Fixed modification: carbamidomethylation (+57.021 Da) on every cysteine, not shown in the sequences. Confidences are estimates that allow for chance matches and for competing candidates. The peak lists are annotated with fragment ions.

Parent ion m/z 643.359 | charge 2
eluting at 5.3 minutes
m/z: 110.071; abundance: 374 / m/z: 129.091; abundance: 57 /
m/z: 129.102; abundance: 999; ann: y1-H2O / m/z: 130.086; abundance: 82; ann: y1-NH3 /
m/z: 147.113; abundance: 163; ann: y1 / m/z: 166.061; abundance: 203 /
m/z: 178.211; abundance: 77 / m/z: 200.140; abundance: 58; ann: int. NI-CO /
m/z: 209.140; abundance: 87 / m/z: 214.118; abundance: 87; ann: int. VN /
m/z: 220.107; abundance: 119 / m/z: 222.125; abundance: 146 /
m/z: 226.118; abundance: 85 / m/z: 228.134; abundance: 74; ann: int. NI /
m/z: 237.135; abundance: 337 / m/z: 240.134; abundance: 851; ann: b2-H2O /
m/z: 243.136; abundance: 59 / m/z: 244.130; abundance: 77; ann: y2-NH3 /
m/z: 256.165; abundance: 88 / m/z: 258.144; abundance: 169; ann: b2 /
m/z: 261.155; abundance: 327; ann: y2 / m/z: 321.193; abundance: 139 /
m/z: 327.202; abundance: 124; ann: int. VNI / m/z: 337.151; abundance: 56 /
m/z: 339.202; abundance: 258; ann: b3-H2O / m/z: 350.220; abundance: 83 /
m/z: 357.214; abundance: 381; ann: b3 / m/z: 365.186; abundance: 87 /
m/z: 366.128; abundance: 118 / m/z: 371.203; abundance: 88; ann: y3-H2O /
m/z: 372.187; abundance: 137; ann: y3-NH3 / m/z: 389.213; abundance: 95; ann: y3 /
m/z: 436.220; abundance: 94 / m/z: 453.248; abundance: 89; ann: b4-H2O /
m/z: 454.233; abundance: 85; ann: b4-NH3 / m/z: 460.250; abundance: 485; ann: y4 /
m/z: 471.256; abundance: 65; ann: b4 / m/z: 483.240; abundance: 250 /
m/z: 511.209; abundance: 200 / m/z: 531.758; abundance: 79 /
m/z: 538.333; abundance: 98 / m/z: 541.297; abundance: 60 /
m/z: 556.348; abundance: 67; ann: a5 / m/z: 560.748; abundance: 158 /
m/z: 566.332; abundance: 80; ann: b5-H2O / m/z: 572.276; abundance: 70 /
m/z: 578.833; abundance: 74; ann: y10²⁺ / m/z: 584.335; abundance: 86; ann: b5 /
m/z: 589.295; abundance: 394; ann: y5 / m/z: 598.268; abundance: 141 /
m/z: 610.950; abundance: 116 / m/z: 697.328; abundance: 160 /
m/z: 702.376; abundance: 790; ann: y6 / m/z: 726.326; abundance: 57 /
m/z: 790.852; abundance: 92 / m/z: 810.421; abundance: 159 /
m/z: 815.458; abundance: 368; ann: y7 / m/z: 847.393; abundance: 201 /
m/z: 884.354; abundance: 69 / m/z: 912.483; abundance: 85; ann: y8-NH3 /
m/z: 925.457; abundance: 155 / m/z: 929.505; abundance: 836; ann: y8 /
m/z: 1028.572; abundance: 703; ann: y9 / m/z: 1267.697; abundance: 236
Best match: EKVNILEAQNK 99%
Matched intensity: 64%; Bond coverage: 10 of 10; Order not shown by the fragments: none

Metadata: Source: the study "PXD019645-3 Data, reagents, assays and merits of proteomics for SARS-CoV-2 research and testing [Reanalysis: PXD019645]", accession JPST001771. The proteins underwent trypsin digestion. Spectra were acquired on Orbitrap Fusion Lumos.